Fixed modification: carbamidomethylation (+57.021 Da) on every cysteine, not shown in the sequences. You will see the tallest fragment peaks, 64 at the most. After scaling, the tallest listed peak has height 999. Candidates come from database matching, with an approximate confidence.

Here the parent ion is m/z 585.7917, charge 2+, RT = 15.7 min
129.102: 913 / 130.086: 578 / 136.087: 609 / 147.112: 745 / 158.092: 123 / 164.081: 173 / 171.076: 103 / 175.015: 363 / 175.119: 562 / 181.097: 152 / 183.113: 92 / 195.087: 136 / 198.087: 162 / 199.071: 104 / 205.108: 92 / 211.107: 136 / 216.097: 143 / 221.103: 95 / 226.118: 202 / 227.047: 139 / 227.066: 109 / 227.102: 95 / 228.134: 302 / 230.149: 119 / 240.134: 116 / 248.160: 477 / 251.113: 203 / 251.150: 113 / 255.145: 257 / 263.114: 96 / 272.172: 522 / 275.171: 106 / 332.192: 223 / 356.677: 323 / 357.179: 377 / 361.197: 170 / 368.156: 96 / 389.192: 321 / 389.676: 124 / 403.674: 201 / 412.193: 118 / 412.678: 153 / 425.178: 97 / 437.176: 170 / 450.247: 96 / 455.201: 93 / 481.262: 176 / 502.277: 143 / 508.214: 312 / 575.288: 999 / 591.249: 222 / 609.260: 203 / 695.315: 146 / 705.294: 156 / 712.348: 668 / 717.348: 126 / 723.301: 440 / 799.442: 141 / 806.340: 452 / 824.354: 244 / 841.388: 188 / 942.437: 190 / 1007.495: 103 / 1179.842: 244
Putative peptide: [Delta:H(2)C(2)]-HSGEATNTVTK
Conf.: likely
Observed mass: 1169.569 Da
Identified fragments: 129.10 (y1-H2O); 130.09 (y1-NH3); 136.09 (a1); 147.11 (y1); 164.08 (b1); 230.15 (y2-H2O); 248.16 (y2); 251.11 (b2); 403.67 (b8-H2O++); 412.68 (b8++); 437.18 (b4); 508.21 (b5); 591.25 (b6-H2O); 609.26 (b6); 705.29 (b7-H2O); 723.30 (b7); 806.34 (b8-H2O); 824.35 (b8); 1007.50 (y10)

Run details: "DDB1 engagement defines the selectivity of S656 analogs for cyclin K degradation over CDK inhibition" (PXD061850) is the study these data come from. Sampled organism(s): Homo sapiens. The peptides come from proteins digested with trypsin. The instrument was Q Exactive HF, and the fragmentation method was HCD.